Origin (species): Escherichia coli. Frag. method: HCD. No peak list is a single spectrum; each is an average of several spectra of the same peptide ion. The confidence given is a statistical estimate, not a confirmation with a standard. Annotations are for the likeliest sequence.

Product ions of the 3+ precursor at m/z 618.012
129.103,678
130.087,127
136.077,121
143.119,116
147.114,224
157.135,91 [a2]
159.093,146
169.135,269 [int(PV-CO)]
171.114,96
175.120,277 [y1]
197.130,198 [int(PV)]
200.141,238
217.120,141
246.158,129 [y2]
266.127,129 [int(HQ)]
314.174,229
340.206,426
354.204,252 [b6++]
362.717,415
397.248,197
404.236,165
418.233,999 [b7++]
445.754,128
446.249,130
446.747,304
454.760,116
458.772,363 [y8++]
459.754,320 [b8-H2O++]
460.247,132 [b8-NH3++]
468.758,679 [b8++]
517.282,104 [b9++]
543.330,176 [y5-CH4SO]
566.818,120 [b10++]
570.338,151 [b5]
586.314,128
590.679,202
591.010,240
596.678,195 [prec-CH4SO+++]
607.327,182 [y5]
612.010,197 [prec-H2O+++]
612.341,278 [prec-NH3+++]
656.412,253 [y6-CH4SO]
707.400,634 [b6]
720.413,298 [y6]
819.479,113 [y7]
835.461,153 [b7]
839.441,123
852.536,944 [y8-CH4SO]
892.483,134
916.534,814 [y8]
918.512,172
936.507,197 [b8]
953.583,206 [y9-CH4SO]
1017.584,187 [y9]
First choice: ALRQTHQTPVIM[Oxidation]LTAR, firm, 99%
Elemental formula: C79H138N26O23S
Intensity explained: 64%
Bonds covered: 9 of 15
Order not fixed by the main ion series: A1-T5, M12-T14